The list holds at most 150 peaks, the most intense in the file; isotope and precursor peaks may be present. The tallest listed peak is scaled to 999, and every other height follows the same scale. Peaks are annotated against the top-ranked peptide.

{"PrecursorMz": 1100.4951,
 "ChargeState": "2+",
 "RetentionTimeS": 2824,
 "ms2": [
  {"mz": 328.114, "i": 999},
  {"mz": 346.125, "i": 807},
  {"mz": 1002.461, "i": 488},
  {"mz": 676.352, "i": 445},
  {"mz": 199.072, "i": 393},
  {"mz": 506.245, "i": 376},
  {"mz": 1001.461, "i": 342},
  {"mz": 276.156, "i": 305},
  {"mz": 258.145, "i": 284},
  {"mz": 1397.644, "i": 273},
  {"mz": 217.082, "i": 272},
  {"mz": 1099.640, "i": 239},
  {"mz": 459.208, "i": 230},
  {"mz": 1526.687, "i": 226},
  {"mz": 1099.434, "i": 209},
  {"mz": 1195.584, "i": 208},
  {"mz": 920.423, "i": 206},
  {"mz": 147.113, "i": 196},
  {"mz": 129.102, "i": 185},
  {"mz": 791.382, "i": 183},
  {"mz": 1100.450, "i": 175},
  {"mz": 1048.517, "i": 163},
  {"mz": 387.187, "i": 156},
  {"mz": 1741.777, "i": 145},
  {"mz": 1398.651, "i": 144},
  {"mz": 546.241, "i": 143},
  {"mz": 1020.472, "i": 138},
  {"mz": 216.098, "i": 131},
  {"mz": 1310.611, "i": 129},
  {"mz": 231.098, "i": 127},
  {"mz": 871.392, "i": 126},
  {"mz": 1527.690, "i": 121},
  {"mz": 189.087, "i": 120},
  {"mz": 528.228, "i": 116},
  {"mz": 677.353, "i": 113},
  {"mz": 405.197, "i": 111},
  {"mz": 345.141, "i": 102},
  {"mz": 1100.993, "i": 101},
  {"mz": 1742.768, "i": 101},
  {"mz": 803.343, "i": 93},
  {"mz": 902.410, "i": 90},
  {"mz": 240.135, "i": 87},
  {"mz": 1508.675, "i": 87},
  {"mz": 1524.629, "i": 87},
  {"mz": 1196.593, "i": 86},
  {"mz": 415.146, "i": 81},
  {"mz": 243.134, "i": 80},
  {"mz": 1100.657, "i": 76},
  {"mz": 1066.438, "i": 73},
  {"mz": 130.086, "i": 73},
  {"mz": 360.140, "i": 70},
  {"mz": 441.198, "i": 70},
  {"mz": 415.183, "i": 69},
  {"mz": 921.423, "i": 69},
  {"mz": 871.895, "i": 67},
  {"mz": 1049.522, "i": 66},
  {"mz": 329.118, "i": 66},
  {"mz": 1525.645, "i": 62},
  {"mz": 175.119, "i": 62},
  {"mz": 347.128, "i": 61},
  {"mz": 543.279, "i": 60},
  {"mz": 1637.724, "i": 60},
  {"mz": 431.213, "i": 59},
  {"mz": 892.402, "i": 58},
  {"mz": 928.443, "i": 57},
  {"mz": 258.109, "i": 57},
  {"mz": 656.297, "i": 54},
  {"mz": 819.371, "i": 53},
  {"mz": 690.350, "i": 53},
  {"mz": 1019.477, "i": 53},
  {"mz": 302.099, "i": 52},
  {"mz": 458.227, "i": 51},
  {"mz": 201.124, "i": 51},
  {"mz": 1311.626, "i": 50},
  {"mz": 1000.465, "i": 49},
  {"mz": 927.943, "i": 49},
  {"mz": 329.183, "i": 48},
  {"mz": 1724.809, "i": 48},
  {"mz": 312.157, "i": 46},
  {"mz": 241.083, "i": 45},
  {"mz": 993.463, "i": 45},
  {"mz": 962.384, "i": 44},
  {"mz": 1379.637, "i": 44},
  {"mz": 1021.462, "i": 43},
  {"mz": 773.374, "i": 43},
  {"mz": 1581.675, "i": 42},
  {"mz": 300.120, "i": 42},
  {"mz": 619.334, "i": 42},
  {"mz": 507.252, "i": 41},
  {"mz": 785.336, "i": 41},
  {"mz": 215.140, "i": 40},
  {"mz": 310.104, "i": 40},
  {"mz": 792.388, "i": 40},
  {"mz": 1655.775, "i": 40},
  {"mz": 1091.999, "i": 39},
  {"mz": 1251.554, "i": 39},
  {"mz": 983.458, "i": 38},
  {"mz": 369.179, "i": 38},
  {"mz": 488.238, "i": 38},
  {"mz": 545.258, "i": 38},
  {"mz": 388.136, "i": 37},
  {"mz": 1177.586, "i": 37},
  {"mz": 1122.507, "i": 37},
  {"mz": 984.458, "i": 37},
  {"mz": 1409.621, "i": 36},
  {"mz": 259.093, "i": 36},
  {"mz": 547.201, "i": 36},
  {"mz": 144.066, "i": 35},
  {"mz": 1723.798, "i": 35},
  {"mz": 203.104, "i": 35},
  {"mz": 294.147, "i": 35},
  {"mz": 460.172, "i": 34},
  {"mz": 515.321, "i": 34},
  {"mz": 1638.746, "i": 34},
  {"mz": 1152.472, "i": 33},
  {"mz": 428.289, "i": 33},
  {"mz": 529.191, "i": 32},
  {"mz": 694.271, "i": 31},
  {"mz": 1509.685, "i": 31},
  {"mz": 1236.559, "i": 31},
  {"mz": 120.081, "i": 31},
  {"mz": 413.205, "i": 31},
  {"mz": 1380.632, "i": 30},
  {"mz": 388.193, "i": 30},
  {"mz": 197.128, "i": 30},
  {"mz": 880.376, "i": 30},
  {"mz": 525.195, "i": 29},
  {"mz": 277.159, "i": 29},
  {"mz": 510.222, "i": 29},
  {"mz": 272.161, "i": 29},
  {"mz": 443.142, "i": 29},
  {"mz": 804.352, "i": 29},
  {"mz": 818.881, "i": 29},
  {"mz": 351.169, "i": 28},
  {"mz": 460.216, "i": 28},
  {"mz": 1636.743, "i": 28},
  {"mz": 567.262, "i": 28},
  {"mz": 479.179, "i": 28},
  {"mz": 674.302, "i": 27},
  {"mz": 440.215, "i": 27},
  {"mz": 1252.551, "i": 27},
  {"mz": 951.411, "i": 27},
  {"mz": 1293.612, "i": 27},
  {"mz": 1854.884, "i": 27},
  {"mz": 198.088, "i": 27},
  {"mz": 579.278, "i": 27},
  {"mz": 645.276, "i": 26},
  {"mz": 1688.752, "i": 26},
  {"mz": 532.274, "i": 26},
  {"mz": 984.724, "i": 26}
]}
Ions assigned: 120.081 = imm(F) | 129.102 = y1-H2O | 130.086 = y1-NH3 | 147.113 = y1 | 189.087 = a2 | 197.128 = internal IT-H2O | 198.088 = internal SQ-H2O | 199.072 = b2-H2O | 201.124 = internal LS | 203.104 = internal TE-CO | 215.140 = internal IT | 216.098 = internal SQ | 217.082 = b2 | 231.098 = internal TE | 241.083 = internal EE-H2O | 243.134 = internal EL | 258.109 = internal QE | 258.145 = y2-H2O | 259.093 = internal EE | 272.161 = internal GIT | 276.156 = y2 | 277.159 = y2+i | 302.099 = internal EN[Deamidated]G | 328.114 = b3-H2O | 329.118 = b3-H2O+i | 329.183 = internal LSQ | 345.141 = internal SQE | 346.125 = b3 | 347.128 = b3+i | 360.140 = internal TEE | 387.187 = y3-H2O | 388.193 = y3-H2O+i | 405.197 = y3 | 415.183 = internal EN[Deamidated]GI | 431.213 = a4 | 441.198 = b4-H2O | 458.227 = internal ELSQ | 459.208 = b4 | 479.179 = internal ESDF | 488.238 = y4-H2O | 506.245 = y4 | 507.252 = y4+i | 528.228 = b5-H2O | 546.241 = b5 | 619.334 = y5 | 674.302 = b6 | 676.352 = y6 | 677.353 = y6+i | 773.374 = y7-H2O | 785.336 = b7-H2O | 791.382 = y7 | 792.388 = y7+i | 803.343 = b7 | 804.352 = b7+i | 871.392 = y15^2 | 871.895 = y15^2+i | 902.410 = y8-H2O | 920.423 = y8 | 921.423 = y8+i | 927.943 = y16^2 | 928.443 = y16^2+i | 983.458 = y17-H2O^2 | 1048.517 = y9 | 1049.522 = y9+i | 1152.472 = b10 | 1195.584 = y10 | 1196.593 = y10+i | 1310.611 = y11 | 1311.626 = y11+i | 1379.637 = y12-H2O | 1380.632 = y12-H2O+i | 1397.644 = y12 | 1398.651 = y12+i | 1508.675 = y13-H2O | 1509.685 = y13-H2O+i | 1524.629 = b13 | 1525.645 = b13+i | 1526.687 = y13 | 1527.690 = y13+i | 1636.743 = y14-H2O | 1637.724 = y14-NH3 | 1741.777 = y15 | 1742.768 = y15+i
Likeliest peptide: DTELSQESDFKEN[Deamidated]GITEEK
Certainty: high
Mods: deamidation on N13
Formula: C91H142N22O41
Matched intensity: 72%
Protein: A-kinase anchor protein 5 (AKAP5, P24588)
Protein's organism: Homo sapiens
Order not shown by the fragments: D1-T2

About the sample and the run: The sample was sourced from Homo sapiens. Sample conditions: clinical group: histologically normal; time: adult; material: frontal cortex; extract: basic reversed-phase peptide fractionation; method: basic reversed-phase fractionation, LTQ Orbitrap Elite; fraction: 09. Digestion: trypsin. Fragmentation was carried out by HCD.